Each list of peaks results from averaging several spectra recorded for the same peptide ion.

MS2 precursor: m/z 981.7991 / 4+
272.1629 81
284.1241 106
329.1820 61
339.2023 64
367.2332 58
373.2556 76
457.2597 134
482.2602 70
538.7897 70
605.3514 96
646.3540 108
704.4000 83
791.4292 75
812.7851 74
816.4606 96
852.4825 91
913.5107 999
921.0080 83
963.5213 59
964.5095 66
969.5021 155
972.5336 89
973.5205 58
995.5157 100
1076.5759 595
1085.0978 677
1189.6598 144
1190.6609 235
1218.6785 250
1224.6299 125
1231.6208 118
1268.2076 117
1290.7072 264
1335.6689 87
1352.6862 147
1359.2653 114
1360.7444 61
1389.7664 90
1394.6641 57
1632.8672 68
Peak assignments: 373.2556 = y3 +VVR, 646.3540 = y6 +SAD, 816.4606 = y8 +GI, 1076.5759 = y10 +YP, 538.7897 = y10++, 1189.6598 = y11 +I, 1290.7072 = y12 +T, 1389.7664 = y13 +V, 329.1820 = b3 +LNT, 972.5336 = b19++, 1085.0978 = b21++ +PQ, 1218.6785 = b24++ +PIG, 812.7851 = b24+++, 1268.2076 = b25++ +V, 1359.2653 = b27-H2O++, 272.1629 = internal ISA, 339.2023 = internal QPI, 367.2332 = internal PIGV
ID: LNTPPVPHGEGALIVHPITPQPIGVVTIYPGISADVVR, probability 90%
Modified residues: none | Molecular formula: C181H291N47O50 | Calculated mass: 3923.1673 Da | Intensity explained: 50%

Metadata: Sample source (organism): Escherichia coli. Fragmentation: HCD.